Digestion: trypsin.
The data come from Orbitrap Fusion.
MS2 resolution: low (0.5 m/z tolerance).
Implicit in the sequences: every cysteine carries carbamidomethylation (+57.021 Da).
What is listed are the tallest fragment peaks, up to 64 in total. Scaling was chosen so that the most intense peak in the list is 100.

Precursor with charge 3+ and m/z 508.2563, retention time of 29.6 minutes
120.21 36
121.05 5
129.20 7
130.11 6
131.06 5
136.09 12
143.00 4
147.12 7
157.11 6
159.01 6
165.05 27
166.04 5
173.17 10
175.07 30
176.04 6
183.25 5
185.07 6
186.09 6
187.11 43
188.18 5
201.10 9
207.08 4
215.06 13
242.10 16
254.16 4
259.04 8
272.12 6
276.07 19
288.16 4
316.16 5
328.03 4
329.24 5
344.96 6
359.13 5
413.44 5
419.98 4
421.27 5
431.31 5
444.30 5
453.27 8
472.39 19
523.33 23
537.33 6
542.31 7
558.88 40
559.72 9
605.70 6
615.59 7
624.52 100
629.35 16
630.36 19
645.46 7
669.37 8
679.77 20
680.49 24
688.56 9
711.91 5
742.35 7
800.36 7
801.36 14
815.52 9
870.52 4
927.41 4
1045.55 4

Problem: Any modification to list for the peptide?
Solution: No reportable modification.

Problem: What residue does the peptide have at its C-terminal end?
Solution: Residue: arginine (R).

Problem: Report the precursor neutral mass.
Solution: The value is 1521.747 Da, the product of (m/z − 1.00728) and 3.

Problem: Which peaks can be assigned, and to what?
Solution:
| m/z | ion |
|---|---|
| 175.07 | y1 +R |
| 444.30 | y7^2 |
| 1045.55 | y9 +TG |
| 523.33 | y9^2 |
| 558.88 | y10^2 +A |
| 624.52 | y11^2 +M |
| 688.56 | y12^2 +Q |
| 276.07 | b2 +FQ |
| 542.31 | y4-NH3 |
| 629.35 | y5-NH3 |
| 259.04 | b2-NH3 |
| 679.77 | y12-NH3^2 or y12-H2O^2 |
| 120.21 | imm(F) |

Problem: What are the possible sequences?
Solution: FQMATGQLSNNRR
Assignment confidence: 99%
Not ruled out: none in contention

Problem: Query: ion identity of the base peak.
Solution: Ion y11^2 is the peak at m/z 624.52: the last 11 residues (MATGQLSNNRR), charge 2+.